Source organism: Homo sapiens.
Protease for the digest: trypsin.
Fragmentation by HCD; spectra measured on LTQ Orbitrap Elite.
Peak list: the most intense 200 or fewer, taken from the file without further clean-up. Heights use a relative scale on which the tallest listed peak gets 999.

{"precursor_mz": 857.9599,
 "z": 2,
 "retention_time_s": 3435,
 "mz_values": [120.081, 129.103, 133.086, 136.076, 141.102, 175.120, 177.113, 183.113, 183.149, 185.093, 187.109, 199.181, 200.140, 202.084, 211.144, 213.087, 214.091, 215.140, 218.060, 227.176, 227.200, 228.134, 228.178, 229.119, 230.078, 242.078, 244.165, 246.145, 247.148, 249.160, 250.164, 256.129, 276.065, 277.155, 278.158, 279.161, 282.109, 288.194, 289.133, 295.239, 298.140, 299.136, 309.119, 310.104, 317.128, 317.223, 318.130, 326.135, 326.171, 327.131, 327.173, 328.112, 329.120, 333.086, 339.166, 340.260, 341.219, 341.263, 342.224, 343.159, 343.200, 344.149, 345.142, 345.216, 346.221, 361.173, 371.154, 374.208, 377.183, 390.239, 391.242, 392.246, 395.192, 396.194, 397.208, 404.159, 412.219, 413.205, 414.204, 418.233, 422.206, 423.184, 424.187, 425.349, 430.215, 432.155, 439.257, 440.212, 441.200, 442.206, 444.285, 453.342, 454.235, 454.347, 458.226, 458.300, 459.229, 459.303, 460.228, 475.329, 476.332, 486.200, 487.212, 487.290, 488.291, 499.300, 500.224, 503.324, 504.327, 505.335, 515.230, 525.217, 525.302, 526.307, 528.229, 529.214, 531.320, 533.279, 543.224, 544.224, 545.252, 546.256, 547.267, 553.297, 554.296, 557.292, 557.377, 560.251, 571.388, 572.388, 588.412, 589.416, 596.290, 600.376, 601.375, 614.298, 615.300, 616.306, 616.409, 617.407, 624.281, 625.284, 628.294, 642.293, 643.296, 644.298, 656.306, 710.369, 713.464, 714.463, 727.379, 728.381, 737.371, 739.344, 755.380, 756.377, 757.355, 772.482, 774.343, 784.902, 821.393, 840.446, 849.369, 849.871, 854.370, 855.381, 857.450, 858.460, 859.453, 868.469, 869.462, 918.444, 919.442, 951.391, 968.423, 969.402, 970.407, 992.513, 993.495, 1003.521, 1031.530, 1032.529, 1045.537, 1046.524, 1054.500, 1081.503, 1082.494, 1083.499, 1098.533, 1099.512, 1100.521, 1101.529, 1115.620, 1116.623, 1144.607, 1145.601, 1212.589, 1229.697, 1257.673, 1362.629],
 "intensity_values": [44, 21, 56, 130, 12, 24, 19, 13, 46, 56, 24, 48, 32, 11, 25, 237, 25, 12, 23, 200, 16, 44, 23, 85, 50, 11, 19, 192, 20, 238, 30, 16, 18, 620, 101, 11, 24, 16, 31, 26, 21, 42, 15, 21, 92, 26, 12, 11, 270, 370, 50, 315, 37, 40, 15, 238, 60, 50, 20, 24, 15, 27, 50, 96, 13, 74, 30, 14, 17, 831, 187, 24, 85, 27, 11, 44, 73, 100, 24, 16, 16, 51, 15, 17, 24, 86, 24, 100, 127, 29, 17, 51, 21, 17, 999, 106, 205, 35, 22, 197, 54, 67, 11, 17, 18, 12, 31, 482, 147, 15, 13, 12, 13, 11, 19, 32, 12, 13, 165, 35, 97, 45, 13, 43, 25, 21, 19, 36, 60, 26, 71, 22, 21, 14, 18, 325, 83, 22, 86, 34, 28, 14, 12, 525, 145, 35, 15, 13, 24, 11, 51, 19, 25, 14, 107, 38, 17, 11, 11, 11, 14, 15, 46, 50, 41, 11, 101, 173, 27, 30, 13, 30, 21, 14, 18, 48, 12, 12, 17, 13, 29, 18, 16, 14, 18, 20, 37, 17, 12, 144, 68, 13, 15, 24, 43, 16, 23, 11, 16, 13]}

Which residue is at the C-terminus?
That is leucine or isoleucine (L/I).

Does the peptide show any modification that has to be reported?
Affirmative: carbamidomethylation on C9.

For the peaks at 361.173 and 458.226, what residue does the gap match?
Taking the difference yields 97.053, in agreement with proline (P), residue mass 97.053.

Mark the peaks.
y4 (458.226) | b3 (390.239) | b2 (277.155) | internal PLDC(cam)GV (642.293) | b4 (503.324) | internal PDN (327.131) | internal PLD (326.171) | a2 (249.160) | internal ILL (340.260) | internal PD (213.087) | y4 13C (459.229) | internal IL (227.176) | a4 (475.329) | y2 (246.145) | b3 13C (391.242) | internal PLDC(cam)G (543.224) | b4 13C (504.327) | internal PLDC(cam)GV 13C (643.296) | y10 (1099.512) | imm. Y (136.076) | y4-NH3 (441.200) | b2 13C (278.158) | y4-H2O (440.212) | internal C(cam)GV (317.128) | internal DC(cam)GV (432.155) | b5 (616.409) | y2-NH3 (229.119) | y3 (361.173) | a5 (588.412) | y10 13C (1100.521) | internal PLDC(cam) (486.200) | internal PD-CO (185.093) | a4 13C (476.332) | internal ILL 13C (341.263) | internal DN (230.078) | internal PLD 13C (327.173) | internal IL-CO (199.181) | internal LP-CO (183.149) | y2-H2O (228.134) | internal DC(cam)G (333.086) | y10-NH3 (1082.494) | internal PLDC(cam)GV 13C2 (644.298) | internal PLDC(cam)G 13C (544.224) | b5 13C (617.407) | a2 13C (250.164) | y4-NH3 13C (442.206) | y3-NH3 (344.149) | internal LP (211.144) | internal PD 13C (214.091) | internal LPLD (439.257) | b3 13C2 (392.246) | b6 (713.464) | y3-H2O (343.159) | internal IL 13C (228.178) | y11 (1212.589) | internal C(cam)G (218.060) | a5 13C (589.416) | y4 13C2 (460.228) | y5 (557.292) | y2 13C (247.148) | y10-H2O (1081.503) | internal DC(cam) (276.065) | y10-NH3 13C (1083.499) | b4 13C2 (505.335) | y10 13C2 (1101.529) | internal C(cam)GV 13C (318.130) | internal DN-CO (202.084) | y7 (774.343) | b6 13C (714.463) | b2 13C2 (279.161)

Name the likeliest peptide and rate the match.
LYILLPLDC(cam)GVPDNL (99%)

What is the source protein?
Stimulator of interferon genes protein (STING1, Q86WV6), residues 198 to 212.

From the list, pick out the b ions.
b2, b3, b4, b5 and b6.

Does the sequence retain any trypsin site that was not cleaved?
None were missed.